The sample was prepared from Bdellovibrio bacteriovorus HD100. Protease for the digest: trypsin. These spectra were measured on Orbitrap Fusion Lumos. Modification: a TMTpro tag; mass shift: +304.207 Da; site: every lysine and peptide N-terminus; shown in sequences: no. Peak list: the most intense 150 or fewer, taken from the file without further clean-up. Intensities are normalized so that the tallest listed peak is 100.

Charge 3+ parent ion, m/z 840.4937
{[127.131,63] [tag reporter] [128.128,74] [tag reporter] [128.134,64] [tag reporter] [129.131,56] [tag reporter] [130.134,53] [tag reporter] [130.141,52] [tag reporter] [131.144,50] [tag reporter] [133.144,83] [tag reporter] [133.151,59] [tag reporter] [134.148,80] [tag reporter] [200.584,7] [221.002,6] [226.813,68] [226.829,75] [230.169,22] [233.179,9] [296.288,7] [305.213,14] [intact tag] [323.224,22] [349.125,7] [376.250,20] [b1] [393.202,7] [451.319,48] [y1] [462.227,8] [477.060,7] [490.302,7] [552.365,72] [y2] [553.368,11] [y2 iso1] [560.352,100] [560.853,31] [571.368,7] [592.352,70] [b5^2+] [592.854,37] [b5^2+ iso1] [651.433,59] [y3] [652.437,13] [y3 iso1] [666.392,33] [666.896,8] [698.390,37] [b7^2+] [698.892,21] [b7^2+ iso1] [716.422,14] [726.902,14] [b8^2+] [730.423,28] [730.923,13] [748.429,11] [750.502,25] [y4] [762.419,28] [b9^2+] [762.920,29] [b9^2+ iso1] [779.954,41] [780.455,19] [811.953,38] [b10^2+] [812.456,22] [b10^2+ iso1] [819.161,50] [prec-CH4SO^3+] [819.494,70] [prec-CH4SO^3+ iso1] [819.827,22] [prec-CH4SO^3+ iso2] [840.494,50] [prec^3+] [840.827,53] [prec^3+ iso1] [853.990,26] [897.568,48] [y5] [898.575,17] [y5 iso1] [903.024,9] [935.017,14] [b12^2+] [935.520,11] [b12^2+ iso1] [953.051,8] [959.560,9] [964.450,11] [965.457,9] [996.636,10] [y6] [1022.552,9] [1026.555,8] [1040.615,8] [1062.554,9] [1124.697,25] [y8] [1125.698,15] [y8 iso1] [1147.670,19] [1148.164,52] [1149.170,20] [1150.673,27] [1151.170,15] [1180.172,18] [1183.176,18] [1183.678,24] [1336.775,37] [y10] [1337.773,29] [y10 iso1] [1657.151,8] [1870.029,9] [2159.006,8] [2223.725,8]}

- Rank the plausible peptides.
  AM[Oxidation]IKDPDGAVFVVTK (0.99)